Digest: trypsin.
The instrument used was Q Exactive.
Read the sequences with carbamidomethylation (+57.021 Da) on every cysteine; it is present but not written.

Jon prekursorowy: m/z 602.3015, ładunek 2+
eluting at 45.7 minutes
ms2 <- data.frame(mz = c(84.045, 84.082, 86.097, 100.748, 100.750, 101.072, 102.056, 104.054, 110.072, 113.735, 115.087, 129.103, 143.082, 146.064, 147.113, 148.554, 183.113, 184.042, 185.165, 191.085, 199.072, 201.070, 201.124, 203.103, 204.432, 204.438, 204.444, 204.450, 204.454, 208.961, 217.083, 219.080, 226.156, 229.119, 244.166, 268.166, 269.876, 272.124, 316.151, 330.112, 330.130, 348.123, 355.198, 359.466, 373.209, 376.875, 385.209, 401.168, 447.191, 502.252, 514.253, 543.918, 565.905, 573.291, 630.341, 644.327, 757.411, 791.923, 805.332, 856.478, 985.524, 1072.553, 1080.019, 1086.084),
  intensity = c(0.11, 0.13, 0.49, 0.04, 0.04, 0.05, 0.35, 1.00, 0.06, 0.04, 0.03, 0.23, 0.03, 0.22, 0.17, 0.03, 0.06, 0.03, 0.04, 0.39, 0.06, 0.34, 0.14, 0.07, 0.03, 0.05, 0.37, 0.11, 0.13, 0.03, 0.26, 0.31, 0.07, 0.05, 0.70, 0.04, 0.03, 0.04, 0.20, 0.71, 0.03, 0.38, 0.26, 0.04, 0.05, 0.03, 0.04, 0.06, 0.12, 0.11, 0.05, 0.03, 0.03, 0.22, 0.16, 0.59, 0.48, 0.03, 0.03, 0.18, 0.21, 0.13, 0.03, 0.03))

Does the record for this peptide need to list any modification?
No modifications to list.

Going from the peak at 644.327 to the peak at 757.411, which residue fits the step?
Peak-to-peak difference 113.084; matches leucine or isoleucine (L/I), residue mass 113.084.

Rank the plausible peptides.
MSEVIAAEEPK
P(correct): 99%
Also possible: none in contention

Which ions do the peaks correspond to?
Imm-E-H2O 84.045, Imm-K-NH3 84.082, Imm-L/I 86.097, Imm-E 102.056, Imm-M 104.054, internal AA-CO 115.087, y1-H2O 129.103, internal AA 143.082, y1 147.113, a2 191.085, internal SE-H2O 199.072, b2-H2O 201.070, internal EV-CO 201.124, internal SE 217.083, b2 219.080, y2-H2O 226.156, internal EV 229.119, y2 244.166, internal AAE 272.124, internal SEV 316.151, b3-H2O 330.112, internal AEE 330.130, b3 348.123, y3-H2O 355.198, y3 373.209, internal IAAE 385.209, internal AAEE 401.168, b4 447.191, y4 502.252, y5 573.291, y6 644.327, y7 757.411, y8 856.478, y9 985.524, y10 1072.553

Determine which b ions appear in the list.
b2, b3 and b4.

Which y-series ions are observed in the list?
y1, y2, y3, y4, y5, y6, y7, y8, y9 and y10.